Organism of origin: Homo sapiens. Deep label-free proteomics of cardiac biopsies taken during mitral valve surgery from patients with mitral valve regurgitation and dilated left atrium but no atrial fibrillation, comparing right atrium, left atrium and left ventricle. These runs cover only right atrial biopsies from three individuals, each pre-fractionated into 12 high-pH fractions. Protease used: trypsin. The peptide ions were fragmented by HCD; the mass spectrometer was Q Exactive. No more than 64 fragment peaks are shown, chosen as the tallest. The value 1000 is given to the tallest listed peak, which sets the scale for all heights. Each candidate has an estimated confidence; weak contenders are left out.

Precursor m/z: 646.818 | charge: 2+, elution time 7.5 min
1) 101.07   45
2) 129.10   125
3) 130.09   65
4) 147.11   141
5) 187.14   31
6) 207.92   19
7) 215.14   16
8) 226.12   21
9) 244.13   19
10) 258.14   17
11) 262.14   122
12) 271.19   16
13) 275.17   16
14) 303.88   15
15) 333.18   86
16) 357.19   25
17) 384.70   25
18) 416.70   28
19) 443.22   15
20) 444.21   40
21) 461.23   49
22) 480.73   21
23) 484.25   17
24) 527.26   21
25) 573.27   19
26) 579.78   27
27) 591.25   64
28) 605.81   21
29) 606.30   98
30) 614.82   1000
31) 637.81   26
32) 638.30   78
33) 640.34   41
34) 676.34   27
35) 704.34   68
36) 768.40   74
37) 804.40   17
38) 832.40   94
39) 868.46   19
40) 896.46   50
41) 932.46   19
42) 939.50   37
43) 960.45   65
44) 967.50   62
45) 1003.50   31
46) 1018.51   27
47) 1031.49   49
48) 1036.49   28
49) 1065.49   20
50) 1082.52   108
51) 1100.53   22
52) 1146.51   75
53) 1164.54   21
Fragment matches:
imm Q	101.07
y(1)-H2O	129.10
y(1)-NH3	130.09
y(1)	147.11
y(2)-H2O	244.13
y(2)	262.14
y(3)	333.18
b(3)	357.19
b(7)++	416.70
y(4)-H2O	443.22
y(4)-NH3	444.21
y(4)	461.23
b(8)++	480.73
b(5)-CH4SO	527.26
b(5)	591.25
precursor-CH4SO++	614.82
precursor-H2O++	637.81
precursor-NH3++	638.30
b(6)-CH4SO	640.34
a(6)	676.34
b(6)	704.34
b(7)-CH4SO	768.40
a(7)	804.40
b(7)	832.40
b(8)-CH4SO	896.46
a(8)	932.46
b(8)	960.45
b(9)-CH4SO	967.50
a(9)	1003.50
b(9)	1031.49
y(9)	1065.49
b(10)-CH4SO	1082.52
b(10)	1146.51
Proposed peptide: RAESM(+15.99)LQQADK, 0.99
Mods: oxidation on M5 | Calculated mass: 1291.6190 Da | Explained intensity: 84% | Bond coverage: 8 of 10 | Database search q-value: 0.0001 | Species: Homo sapiens | Residues whose order the peaks leave open: R1-A2, S4-M5